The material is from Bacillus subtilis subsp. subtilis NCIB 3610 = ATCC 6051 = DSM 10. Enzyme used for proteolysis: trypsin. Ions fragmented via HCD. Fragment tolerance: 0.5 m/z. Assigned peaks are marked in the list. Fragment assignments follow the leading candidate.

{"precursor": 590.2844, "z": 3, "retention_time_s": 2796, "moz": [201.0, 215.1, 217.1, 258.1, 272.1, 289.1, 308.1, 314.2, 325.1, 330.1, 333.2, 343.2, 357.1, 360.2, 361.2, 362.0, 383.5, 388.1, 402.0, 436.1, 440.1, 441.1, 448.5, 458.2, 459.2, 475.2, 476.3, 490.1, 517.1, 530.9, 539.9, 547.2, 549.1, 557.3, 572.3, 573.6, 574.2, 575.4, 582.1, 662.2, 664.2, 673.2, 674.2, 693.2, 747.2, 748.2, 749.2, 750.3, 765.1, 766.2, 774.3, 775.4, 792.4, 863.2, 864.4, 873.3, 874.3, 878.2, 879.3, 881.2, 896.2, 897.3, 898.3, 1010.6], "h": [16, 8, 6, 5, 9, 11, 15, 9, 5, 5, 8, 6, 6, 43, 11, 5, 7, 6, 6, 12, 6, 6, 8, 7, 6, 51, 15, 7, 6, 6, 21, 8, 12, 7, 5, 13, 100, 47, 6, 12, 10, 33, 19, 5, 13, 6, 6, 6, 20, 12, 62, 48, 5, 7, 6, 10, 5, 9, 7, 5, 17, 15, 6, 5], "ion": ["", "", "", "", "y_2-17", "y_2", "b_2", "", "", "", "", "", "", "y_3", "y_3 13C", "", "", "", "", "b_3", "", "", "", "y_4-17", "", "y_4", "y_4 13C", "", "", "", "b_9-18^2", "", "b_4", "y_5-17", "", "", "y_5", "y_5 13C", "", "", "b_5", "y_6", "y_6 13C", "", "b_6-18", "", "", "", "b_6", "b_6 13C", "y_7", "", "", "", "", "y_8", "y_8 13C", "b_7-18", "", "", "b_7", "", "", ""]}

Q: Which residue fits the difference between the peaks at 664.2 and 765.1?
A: It works out to 100.9, which fits threonine (T) (residue mass 101.0).

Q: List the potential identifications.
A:
- FC[Carbamidomethyl]QLDTMVTVVDANR, probability 99%

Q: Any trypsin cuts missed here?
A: Count: 0.

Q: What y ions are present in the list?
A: y2, y3, y4, y5, y6, y7 and y8.

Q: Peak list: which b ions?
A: b2, b3, b4, b5, b6 and b7.

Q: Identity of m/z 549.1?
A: The peak at m/z 549.1 comes from b_4, that is, the first 4 residues (FCQL), charge 1+.